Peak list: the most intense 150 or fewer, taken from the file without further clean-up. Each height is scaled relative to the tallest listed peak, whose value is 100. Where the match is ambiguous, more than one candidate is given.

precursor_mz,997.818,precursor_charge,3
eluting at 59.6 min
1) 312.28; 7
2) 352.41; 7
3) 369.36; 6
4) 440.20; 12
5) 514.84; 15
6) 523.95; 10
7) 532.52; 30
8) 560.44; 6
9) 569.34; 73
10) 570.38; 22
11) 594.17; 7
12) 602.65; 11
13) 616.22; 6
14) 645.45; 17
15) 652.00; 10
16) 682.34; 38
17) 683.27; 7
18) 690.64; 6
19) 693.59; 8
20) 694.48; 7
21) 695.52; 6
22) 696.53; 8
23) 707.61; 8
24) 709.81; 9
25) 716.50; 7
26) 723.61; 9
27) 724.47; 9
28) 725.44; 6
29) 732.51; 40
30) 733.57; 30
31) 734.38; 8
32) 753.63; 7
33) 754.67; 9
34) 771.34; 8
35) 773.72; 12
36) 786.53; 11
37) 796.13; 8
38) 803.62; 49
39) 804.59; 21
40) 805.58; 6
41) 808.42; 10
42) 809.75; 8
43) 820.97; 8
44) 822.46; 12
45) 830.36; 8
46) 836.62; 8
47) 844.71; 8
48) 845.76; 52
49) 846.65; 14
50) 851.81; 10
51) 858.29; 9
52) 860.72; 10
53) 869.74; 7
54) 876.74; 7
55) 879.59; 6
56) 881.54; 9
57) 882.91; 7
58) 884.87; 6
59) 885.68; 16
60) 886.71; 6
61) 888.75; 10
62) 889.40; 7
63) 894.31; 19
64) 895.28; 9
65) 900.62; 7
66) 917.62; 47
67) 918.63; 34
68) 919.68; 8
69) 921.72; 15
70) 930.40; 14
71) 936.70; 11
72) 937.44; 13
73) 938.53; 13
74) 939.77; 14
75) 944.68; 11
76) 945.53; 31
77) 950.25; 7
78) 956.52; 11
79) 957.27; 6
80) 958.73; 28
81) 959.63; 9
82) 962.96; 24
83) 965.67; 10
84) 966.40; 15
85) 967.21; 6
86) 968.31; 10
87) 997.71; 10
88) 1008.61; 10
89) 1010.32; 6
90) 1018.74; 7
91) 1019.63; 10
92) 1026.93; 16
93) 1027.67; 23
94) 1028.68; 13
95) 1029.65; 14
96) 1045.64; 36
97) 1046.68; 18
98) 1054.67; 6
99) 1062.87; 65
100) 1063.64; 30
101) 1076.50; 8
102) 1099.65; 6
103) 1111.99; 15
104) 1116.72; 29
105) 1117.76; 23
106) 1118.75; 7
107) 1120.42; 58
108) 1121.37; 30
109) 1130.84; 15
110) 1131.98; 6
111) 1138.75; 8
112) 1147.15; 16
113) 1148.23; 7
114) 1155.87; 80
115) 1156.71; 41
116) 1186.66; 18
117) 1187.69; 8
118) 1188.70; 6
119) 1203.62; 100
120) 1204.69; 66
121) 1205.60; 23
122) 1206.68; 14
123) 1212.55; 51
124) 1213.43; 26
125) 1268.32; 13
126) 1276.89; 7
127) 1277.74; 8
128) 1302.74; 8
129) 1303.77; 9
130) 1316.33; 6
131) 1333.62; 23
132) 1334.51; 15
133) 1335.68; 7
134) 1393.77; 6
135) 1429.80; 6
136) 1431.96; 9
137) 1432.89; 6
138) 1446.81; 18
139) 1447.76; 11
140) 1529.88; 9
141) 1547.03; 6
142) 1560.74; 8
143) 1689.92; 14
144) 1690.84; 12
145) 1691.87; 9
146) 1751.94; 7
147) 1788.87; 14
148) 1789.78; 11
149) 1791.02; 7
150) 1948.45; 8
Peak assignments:
532.52,y5
645.45,y6
732.51,y7
803.62,y8
917.62,y9
1045.64,y10
1116.72,y11
1203.62,y12
602.65,y12++
1302.74,y13
652.00,y13++
716.50,y14++
773.72,y15++
830.36,y16++
958.73,y18++
1062.87,y20++
1120.42,y21++
1155.87,y22++
1212.55,y23++
1276.89,y24++
851.81,y24+++
312.28,b3
440.20,b4
569.34,b5
682.34,b6
1076.50,b10
1333.62,b12
1446.81,b13
1560.74,b14
1689.92,b15
845.76,b15++
1788.87,b16
1130.84,b21++
786.53,y8-NH3
900.62,y9-NH3
1099.65,y11-NH3
707.61,y14-H2O++
1429.80,b13-NH3
836.62,b15-H2O++
894.31,y17++ or y25+++
1431.96,y14 or y27-H2O++
570.38,b5 M+1
683.27,b6 M+1
804.59,y8 M+1
918.63,y9 M+1
1046.68,y10 M+1
1117.76,y11 M+1
1204.69,y12 M+1
1334.51,b12 M+1
1447.76,b13 M+1
1690.84,b15 M+1
1789.78,b16 M+1
Potential peptides: {"[Gln->pyro-Glu]-QAEQELADAHEQLNEVSAQNASISAAKR": "99%"}
Mods: cyclisation to pyroglutamate on the N-terminus; Explained intensity: 55%; Bond coverage: 19 of 27; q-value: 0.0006; Neutral mass: 2990.432 Da; Stretches of unproven order: Q1-E3, A9-H10, E11-Q12, S24-R28

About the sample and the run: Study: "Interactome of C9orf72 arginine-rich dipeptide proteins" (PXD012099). The sample material stems from Drosophila melanogaster. Sample conditions: material: brain (adult neurons); genotype: elavGS-driven polyPR (90-100 repeats) with GSTAP tag; treatment: bait: polyPR; extract: tandem affinity purification (GSTAP). Protease: trypsin. For these measurements the instrument was LTQ Orbitrap Velos and fragmentation was done by CID. Fragments were measured at unit resolution, so match them within 0.5 m/z.